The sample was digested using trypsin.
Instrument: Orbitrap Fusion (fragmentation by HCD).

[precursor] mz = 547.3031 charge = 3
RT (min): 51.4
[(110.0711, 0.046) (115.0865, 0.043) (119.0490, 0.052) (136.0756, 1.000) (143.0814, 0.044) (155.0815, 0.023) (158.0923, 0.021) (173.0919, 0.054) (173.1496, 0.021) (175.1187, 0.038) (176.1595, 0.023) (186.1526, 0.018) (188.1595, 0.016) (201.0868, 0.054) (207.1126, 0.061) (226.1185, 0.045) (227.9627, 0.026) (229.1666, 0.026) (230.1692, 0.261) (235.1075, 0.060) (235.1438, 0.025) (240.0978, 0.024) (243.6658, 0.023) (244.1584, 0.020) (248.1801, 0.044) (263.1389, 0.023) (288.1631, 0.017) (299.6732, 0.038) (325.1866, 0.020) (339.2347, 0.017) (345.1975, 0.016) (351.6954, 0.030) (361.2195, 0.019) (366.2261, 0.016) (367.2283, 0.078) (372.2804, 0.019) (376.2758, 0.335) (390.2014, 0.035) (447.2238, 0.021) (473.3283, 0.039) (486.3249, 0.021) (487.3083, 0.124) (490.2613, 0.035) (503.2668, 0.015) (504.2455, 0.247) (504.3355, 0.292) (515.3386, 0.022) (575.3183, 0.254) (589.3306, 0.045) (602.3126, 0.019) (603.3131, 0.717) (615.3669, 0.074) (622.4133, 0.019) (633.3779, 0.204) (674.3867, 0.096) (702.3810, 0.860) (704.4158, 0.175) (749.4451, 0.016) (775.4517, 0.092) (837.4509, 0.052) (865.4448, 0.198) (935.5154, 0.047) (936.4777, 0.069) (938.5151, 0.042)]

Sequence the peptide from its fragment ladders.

For the precursor at m/z 547.3031 in charge state 3+, the neutral mass is 1638.887 Da.

Take water plus a proton (19.018) as the start and read the y series from the C-terminus:
y1 376.2758: +357.2580 = K(+229.16)
y2 504.3355: +128.0597 = Q
y3 633.3779: +129.0424 = E
y4 704.4158: +71.0379 = A
y5 775.4517: +71.0359 = A
y6 938.5151: +163.0634 = Y
Beyond the last y ion, up to the whole peptide (MH+): 701.38 = an unread stretch

b ladder, starting at 1.007 for a proton, read from the N-terminus:
b1 390.2014: +389.1941 = C(+57.02) with the terminal +229.16
b2 447.2238: +57.0224 = G
b3 504.2455: +57.0217 = G
b4 603.3131: +99.0676 = V
b5 702.3810: +99.0679 = V
b6 865.4448: +163.0638 = Y
b7 936.4777: +71.0329 = A

The matching peptide is (tmt)-C(cam)GGVVYAAEQK(tmt); 1638.881 Da is its calculated mass.

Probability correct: 0.99
Fragment matches: [(376.2758, "y1+"), (504.3355, "y2+"), (633.3779, "y3+"), (704.4158, "y4+"), (775.4517, "y5+"), (938.5151, "y6+"), (390.2014, "b1+"), (447.2238, "b2+"), (504.2455, "b3+"), (603.3131, "b4+"), (702.3810, "b5+"), (865.4448, "b6+"), (936.4777, "b7+"), (486.3249, "y2-H2O+"), (487.3083, "y2-NH3+"), (244.1584, "y2-NH3++"), (615.3669, "y3-H2O+"), (575.3183, "a4+"), (674.3867, "a5+"), (837.4509, "a6+"), (115.0865, "internal AA-CO"), (143.0814, "internal AA"), (173.0919, "internal AE-CO"), (201.0868, "internal AE"), (207.1126, "internal YA-CO"), (235.1075, "internal YA"), (235.1438, "internal VY-CO"), (263.1389, "internal VY"), (136.0756, "imm. Y"), (230.1692, "whole tag")]